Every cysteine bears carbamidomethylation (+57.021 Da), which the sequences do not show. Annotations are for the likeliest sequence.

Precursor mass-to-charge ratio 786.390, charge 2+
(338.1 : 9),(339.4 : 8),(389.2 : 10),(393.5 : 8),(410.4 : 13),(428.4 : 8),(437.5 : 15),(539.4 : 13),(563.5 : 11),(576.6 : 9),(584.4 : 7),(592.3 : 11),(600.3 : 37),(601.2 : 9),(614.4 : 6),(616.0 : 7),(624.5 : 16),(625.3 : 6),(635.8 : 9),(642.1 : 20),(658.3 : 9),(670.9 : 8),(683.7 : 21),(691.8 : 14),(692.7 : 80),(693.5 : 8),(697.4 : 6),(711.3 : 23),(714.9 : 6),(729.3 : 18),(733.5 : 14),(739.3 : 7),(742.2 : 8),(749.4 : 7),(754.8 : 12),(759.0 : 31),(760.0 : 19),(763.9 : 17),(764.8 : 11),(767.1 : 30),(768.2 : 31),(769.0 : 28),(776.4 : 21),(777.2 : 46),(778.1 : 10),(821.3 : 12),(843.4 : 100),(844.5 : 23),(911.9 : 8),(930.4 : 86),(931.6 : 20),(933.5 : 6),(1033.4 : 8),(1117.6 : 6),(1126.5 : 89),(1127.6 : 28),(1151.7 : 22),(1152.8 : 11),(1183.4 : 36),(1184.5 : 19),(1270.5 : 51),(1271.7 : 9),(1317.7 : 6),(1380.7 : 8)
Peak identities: 338.1: y2 +YR; 600.3: y4 +YV; 843.4: y7 +GAD; 930.4: y8 +S; 1126.5: y10 +PV; 1183.4: y11 +G; 592.3: y11²⁺; 1270.5: y12 +S; 635.8: y12²⁺; 692.7: y13²⁺ +L; 389.2: b4; 642.1: b7 +GPV; 729.3: b8 +S; 697.4: y5-H2O; 711.3: b8-H2O; 1117.6: b12-H2O; 614.4: a7; 768.2: b9-H2O or y6-H2O; 777.2: precursor-H2O²⁺; 601.2: y4 M+1; 844.5: y7 M+1; 931.6: y8 M+1; 1127.6: y10 M+1; 1184.5: y11 M+1; 1271.7: y12 M+1
ID: STLSGPVSGADYVYR 0.99
Modified residues: none
Chemical formula: C69H106N18O24
Backbone bonds with an ion: 8 of 14
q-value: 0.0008
From protein: DUF4360 domain-containing protein (M408DRAFT_200090, A0A0C2XA84)
Taxon: Serendipita vermifera
Precursor neutral mass: 1570.765 Da
Order not fixed by the main ion series: S1-T2, P6-V7, G9-D11, Y12-V13, Y14-R15

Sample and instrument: Species sampled: Serendipita vermifera MAFF 305830. Digestion enzyme: trypsin. Fragments were measured at unit resolution, so match them within 0.5 m/z.